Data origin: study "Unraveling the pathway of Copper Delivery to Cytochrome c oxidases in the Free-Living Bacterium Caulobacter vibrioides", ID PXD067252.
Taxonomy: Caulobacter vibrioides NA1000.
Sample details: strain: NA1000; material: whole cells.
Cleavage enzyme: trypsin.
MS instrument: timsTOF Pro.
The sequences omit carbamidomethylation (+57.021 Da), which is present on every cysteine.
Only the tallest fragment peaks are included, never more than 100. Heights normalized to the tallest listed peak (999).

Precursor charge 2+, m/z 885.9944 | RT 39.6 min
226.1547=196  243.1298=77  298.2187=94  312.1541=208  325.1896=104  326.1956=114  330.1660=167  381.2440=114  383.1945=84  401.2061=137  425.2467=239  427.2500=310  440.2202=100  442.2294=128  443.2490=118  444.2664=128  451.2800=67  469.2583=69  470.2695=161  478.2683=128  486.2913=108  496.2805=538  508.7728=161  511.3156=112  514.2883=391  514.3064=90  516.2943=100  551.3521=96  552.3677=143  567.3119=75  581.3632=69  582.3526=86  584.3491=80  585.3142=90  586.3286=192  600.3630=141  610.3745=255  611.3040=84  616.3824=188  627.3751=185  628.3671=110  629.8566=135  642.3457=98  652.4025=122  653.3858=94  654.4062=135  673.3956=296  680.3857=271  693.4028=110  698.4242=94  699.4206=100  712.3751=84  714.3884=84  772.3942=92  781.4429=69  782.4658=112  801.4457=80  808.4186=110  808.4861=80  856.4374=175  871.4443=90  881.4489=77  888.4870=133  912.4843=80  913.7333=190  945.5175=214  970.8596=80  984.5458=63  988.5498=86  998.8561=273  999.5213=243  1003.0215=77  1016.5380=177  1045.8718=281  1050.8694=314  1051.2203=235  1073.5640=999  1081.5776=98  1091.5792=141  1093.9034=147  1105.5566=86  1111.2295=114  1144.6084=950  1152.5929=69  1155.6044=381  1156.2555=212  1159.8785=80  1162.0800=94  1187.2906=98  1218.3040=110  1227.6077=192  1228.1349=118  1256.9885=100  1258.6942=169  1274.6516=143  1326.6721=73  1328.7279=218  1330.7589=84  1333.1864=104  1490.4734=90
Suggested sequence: SLELALAGAGSQGALASVR
Chance of being right: 0.99
Molecular formula: C75H131N23O26
Theoretical neutral mass: 1769.9636 Da
Mass error: +6.0 ppm
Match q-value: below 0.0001
Source protein: Uncharacterized protein (CCNA_02852, A0A0H3CA54)
Location: 39-57
Residues whose order the peaks leave open: S1-E3, A14-R19
Explained peaks: b3-H2O = 312.1541, b3 = 330.1660, b4-H2O = 425.2467, b4 = 443.2490, a5 = 486.2913, b5-H2O = 496.2805, y11²⁺ = 508.7728, b5 = 514.2883, y6 = 616.3824, b6 = 627.3751, y7 = 673.3956, b7-H2O = 680.3857, y8 = 801.4457, y9 = 888.4870, y10 = 945.5175, y11-NH3 = 999.5213, y11 = 1016.5380, y12 = 1073.5640, y13 = 1144.6084, b13 = 1155.6044, y15 = 1328.7279